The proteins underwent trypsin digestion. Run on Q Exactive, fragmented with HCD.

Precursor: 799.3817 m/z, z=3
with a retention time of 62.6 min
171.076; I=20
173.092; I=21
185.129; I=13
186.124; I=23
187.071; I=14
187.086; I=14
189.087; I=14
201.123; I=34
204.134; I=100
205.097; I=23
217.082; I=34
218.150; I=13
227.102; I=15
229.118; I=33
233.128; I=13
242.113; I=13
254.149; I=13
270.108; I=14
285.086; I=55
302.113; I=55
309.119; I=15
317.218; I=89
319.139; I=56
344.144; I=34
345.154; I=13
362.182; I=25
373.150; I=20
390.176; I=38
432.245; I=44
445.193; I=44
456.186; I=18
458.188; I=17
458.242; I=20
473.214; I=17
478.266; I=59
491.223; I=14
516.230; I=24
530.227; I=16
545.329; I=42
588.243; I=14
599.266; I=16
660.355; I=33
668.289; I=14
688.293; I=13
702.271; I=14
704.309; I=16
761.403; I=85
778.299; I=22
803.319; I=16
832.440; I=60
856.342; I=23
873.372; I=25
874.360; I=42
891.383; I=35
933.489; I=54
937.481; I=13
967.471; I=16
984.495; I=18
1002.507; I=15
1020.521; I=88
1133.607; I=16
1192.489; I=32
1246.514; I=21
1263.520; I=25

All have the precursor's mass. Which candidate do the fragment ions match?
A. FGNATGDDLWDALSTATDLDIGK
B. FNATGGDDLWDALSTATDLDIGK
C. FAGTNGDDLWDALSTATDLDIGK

Answer: A

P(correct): 99%
What each peak is: 204.13 (y2+); 317.22 (y3+); 432.25 (y4+); 545.33 (y5+); 660.36 (y6+); 761.40 (y7+); 832.44 (y8+); 933.49 (y9+); 1020.52 (y10+); 1133.61 (y11+); 205.10 (b2+); 319.14 (b3+); 390.18 (b4+); 491.22 (b5+); 778.30 (b8+); 891.38 (b9+); 1192.49 (b11+); 1263.52 (b12+); 186.12 (y2-H2O+); 458.24 (y9-H2O++); 1002.51 (y10-H2O+); 187.09 (b2-H2O+); 302.11 (b3-NH3+); 373.15 (b4-NH3+); 473.21 (b5-H2O+); 873.37 (b9-H2O+); 874.36 (b9-NH3+); 362.18 (a4+); 171.08 (int. ST-H2O); 173.09 (int. AT); 185.13 (int. AL); 187.07 (int. DA); 189.09 (int. ST); 201.12 (int. LS); 217.08 (int. TD); 229.12 (int. DL); 344.14 (int. DDL); 445.19 (int. TDLD); 530.23 (int. DDLW)